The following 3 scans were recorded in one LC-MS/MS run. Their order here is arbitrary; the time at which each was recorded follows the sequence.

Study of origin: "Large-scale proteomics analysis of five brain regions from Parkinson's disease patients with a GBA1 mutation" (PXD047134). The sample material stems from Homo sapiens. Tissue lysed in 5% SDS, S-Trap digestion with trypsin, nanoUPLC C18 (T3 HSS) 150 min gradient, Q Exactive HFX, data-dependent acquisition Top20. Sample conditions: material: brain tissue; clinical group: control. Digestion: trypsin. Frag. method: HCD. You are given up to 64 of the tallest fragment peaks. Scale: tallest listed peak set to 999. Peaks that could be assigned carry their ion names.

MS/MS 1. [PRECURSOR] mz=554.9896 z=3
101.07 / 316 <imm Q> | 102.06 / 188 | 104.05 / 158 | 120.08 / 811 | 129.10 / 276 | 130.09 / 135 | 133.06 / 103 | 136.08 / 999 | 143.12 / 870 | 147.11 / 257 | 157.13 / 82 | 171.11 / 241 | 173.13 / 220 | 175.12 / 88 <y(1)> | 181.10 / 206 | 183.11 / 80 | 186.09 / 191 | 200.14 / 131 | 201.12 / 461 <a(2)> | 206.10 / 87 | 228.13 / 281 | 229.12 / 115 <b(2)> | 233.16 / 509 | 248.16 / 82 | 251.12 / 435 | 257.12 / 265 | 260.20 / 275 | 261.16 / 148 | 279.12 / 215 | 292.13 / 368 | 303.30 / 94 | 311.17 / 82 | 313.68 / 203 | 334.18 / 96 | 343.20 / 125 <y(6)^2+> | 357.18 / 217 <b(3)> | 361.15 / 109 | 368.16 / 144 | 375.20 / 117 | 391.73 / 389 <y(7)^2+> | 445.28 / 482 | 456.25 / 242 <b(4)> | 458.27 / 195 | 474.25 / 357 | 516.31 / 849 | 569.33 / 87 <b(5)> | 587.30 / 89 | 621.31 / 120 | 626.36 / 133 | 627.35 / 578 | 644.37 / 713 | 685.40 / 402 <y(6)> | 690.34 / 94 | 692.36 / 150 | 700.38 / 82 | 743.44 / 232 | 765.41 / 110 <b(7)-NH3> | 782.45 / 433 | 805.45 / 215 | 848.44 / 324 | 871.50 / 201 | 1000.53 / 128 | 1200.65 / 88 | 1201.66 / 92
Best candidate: DIQVIVNVPPTIQAR, 99%
Probable co-eluting peptide: GIYQSLEGAVQAGQLK/3 at m/z 554.63, with y(1) 147.11 | b(2) 171.11 | y(2) 260.20 | b(3) 334.18 | y(4) 445.28 | y(5) 516.31 | y(6) 644.37 | y(7) 743.44 | y(9) 871.50
Recorded at 141.1 min

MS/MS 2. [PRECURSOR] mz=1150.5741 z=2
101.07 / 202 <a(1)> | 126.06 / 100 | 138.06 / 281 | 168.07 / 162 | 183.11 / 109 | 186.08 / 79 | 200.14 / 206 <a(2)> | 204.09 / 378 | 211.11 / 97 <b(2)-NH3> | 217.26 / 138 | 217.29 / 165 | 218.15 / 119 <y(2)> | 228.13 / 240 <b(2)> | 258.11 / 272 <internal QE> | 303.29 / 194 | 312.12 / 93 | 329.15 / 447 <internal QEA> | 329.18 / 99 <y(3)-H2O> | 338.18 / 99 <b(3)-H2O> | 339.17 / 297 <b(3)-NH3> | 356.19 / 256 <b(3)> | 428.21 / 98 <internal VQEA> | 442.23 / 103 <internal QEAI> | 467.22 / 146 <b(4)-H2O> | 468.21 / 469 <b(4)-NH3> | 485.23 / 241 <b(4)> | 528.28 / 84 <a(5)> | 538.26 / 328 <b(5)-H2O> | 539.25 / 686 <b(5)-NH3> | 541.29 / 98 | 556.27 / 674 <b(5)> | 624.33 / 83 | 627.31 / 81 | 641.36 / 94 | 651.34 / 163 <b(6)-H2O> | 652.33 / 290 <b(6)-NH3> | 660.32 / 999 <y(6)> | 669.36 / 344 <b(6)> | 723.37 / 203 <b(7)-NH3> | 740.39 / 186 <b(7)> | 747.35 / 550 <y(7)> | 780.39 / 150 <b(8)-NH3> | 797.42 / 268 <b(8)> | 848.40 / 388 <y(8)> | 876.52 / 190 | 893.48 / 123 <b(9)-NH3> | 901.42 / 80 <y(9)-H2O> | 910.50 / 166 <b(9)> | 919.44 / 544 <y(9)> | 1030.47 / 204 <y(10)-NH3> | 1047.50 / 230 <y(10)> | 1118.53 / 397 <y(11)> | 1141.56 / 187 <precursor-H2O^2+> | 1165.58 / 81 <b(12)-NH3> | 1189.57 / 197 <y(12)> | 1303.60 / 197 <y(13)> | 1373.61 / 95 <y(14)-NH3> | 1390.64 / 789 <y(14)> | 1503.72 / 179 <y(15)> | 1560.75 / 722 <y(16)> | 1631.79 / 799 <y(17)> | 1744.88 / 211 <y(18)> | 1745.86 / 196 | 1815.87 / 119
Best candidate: QVQEAIAGISNAAQATSPTDEAK, 99%
Recorded at 104.8 min

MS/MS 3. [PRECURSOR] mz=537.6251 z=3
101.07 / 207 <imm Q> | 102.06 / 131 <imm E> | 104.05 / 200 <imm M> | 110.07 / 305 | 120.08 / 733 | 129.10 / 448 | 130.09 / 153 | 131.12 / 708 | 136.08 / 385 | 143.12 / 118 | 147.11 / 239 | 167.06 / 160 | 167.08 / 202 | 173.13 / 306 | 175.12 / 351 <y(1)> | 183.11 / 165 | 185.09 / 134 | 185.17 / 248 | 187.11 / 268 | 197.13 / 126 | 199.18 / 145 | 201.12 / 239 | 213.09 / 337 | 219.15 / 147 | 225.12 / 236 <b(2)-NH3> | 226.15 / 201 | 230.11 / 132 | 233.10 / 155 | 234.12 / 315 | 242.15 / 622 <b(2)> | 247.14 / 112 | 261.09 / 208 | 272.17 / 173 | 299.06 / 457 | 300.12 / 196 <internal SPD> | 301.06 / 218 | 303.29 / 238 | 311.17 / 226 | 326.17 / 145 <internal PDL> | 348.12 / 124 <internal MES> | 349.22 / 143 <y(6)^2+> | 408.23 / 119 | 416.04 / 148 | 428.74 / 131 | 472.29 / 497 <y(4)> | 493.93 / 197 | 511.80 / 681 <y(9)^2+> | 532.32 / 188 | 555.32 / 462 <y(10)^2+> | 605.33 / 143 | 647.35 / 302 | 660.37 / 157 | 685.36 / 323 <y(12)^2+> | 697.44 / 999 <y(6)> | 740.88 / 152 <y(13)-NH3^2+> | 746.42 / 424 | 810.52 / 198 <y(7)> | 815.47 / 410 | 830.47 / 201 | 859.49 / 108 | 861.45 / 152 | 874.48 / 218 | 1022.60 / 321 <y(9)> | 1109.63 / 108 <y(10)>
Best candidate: LQMESPDLPKPLSR, 99%
Probable co-eluting peptide: VTQVDFLPR/2 at m/z 537.80, with b(2) 201.12 | y(2) 272.17 | y(4) 532.32 | y(5) 647.35 | y(6) 746.42 | y(7) 874.48
Recorded at 108.9 min